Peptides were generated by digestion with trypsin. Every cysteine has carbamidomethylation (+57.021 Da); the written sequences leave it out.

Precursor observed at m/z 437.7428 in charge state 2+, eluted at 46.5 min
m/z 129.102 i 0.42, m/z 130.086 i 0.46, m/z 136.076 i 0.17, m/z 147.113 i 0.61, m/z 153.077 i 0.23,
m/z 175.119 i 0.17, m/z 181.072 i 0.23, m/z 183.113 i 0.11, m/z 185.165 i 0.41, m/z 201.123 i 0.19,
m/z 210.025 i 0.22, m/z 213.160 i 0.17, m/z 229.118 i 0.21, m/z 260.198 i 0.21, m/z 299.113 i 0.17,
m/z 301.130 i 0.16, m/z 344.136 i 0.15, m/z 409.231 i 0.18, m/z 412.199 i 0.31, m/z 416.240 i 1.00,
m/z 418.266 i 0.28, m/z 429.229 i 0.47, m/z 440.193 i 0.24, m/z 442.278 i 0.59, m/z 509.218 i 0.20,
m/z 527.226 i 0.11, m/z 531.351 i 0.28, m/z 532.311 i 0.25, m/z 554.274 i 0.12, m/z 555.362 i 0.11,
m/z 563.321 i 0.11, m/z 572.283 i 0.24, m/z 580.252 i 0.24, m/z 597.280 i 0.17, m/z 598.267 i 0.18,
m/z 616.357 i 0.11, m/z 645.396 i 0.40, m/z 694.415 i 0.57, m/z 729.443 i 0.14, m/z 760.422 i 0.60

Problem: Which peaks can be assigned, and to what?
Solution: 147.11 (y1+ +K); 260.20 (y2+ +I); 418.27 (y4+ +SA); 531.35 (y5+ +L); 694.42 (y6+ +Y); 181.07 (b1+ +[+43.0058]-H); 344.14 (b2+ +Y); 129.10 (y1-H2O+); 130.09 (y1-NH3+); 201.12 (y4-NH3++); 597.28 (b5-H2O+); 153.08 (a1+); 429.23 (prec-NH3++); 136.08 (imm Y)

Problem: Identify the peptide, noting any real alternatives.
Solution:
- [+43.0058]-HYLSAIK - 0.90

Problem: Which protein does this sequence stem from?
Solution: Conserved domain protein (cbdbA1021, A0A916KMN0), residues 61 to 67.

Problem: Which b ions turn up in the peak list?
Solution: b1 and b2.

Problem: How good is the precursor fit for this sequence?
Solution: That is an error of +0.2 ppm, since the calculated m/z is 437.7427.